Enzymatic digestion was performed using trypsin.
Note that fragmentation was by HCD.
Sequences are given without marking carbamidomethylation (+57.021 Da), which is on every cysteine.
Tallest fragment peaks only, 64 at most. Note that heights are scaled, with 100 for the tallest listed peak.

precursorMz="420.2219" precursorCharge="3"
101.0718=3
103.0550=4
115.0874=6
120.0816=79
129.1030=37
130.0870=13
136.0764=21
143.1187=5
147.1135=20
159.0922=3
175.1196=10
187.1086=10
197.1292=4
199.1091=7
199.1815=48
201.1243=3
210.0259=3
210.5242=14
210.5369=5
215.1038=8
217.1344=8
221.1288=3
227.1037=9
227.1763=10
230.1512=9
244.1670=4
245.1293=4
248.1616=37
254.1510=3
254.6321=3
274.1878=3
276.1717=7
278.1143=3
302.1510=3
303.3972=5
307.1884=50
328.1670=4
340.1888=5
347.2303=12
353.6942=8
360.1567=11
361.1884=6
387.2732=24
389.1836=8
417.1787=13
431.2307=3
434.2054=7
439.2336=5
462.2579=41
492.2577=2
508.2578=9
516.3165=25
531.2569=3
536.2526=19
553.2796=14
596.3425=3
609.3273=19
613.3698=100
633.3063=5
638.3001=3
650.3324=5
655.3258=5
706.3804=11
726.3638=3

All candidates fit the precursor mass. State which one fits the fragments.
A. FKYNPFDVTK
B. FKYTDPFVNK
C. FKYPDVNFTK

FKYNPFDVTK, option A.

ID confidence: 99%
Ions assigned:
| m/z | ion |
|---|---|
| 120.0816 | imm. F |
| 129.1030 | y1-H2O |
| 130.0870 | y1-NH3 |
| 136.0764 | imm. Y |
| 147.1135 | y1 |
| 230.1512 | y2-H2O |
| 248.1616 | y2 |
| 276.1717 | b2 |
| 347.2303 | y3 |
| 353.6942 | y6^2+ |
| 360.1567 | PFD internal |
| 439.2336 | b3 |
| 462.2579 | y4 |
| 536.2526 | b4-NH3 |
| 553.2796 | b4 |
| 609.3273 | y5 |
| 633.3063 | b5-NH3 |
| 650.3324 | b5 |
| 706.3804 | y6 |